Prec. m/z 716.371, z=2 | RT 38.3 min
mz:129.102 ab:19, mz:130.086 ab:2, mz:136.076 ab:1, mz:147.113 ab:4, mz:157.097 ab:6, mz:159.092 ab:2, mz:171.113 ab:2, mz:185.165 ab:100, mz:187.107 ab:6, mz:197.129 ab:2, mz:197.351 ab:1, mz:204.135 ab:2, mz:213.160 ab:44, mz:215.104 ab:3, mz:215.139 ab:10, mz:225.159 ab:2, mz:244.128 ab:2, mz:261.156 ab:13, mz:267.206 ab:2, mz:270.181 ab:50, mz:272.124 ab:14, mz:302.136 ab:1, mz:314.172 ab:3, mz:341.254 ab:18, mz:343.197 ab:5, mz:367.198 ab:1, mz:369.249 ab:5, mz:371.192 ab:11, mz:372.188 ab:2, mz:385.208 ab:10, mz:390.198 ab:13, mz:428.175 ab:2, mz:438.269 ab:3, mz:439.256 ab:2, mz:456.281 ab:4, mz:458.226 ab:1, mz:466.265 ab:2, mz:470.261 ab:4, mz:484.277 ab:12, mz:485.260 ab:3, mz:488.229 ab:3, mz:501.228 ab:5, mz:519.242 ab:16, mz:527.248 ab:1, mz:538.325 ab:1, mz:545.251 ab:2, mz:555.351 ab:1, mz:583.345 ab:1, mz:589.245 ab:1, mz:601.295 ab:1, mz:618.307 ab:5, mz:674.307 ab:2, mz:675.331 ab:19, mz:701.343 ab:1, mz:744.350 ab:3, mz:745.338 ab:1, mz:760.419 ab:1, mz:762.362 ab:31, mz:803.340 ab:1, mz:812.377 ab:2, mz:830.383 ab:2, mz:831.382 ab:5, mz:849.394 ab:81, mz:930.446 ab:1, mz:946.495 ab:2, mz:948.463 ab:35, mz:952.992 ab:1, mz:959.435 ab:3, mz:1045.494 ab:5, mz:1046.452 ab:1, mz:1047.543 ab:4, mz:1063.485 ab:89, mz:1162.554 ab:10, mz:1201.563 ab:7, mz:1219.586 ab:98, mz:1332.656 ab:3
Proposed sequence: VIGVDVSSGVEEGGK
Match probability: 0.99
Chemical formula: C60H102N16O24 | Calculated mass: 1430.7253 Da | Intensity explained: 91% | Bonds covered: 14 of 14 | Source protein: Uncharacterized protein (SMACR_02229, A0A8S8ZSZ6) | Residues the ladder does not order: none
Labelled peaks:
y1-H2O	129.102
y1-NH3	130.086
y1	147.113
internal GV	157.097
internal IG	171.113
a2	185.165
y2-NH3	187.107
y2	204.135
b2	213.160
internal VD	215.104
y3-NH3	244.128
y3	261.156
b3	270.181
internal GVD	272.124
internal DVS	302.136
internal VDV	314.172
a4	341.254
b4	369.249
internal GVDV	371.192
y4-H2O	372.188
internal IGVD	385.208
y4	390.198
a5	456.281
b5-H2O	466.265
b5	484.277
y5-H2O	501.228
y5	519.242
a6	555.351
b6	583.345
y6	618.307
y7	675.331
y8-H2O	744.350
y8-NH3	745.338
y8	762.362
y9-H2O	831.382
y9	849.394
y10-H2O	930.446
y10	948.463
y11	1063.485
y12	1162.554
y13-H2O	1201.563
y13	1219.586
y14	1332.656

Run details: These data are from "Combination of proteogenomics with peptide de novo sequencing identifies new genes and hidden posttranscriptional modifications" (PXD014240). The specimen is from Sordaria macrospora. Mycelium ground in liquid nitrogen, buffer extraction, ethanol precipitation, trypsin or GluC digestion; fractionated peptides on Ultimate 3000 nanoLC with Q Exactive HF, or unfractionated on Orbitrap Fusion Lumos for label-free quantification and PRM; PEAKS searches. Experimental condition: strain: R19027 (wild type); genotype: wild type; genome: PRJNA391581; material: mycelium; time: 7 days; medium: BMM liquid medium; method: trypsin digestion, pH 8. Protease for the digest: trypsin.